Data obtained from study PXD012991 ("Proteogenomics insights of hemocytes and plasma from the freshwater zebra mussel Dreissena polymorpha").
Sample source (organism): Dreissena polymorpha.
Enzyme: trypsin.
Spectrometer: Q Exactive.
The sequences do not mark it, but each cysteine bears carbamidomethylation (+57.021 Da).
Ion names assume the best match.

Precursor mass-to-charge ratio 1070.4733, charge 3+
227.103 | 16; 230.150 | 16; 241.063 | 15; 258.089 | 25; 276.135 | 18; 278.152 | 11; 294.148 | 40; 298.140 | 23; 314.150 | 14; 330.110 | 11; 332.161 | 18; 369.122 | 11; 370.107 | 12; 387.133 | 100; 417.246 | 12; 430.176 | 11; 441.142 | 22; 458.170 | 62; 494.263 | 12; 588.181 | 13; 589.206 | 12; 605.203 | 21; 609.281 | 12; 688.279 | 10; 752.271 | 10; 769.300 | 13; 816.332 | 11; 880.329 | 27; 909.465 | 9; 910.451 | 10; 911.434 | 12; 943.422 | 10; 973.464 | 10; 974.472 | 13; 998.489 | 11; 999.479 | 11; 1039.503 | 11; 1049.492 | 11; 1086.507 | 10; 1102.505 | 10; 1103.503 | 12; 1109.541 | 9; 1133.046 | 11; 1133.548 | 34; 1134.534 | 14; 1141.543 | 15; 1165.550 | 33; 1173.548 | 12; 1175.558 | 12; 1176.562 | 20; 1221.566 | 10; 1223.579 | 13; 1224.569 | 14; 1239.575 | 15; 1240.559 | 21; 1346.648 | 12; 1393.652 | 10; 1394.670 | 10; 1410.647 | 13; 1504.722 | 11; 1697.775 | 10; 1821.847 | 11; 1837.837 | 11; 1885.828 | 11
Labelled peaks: 294.15 (y2+), 494.26 (y4+), 609.28 (y5+), 1103.50 (y9+), 1240.56 (y10+), 1410.65 (y12+), 1697.78 (y15+), 1885.83 (y17+), 943.42 (y17++), 1165.55 (y21++), 258.09 (b2+), 387.13 (b3+), 605.20 (b5+), 752.27 (b6+), 880.33 (b7+), 230.15 (y2-CH4SO+), 276.14 (y2-H2O+), 910.45 (y8-CH4SO+), 1346.65 (y12-CH4SO+), 1393.65 (y12-NH3+), 1504.72 (y14-CH4SO+), 369.12 (b3-H2O+), 314.15 (internal PSF-H2O), 332.16 (internal PSF)
Best candidate: CPESMFQPSFLGMESAGIHETTYN[+0.9840]SIM[+15.9949]K - very low, 35%
Precursor neutral mass: 3208.398 Da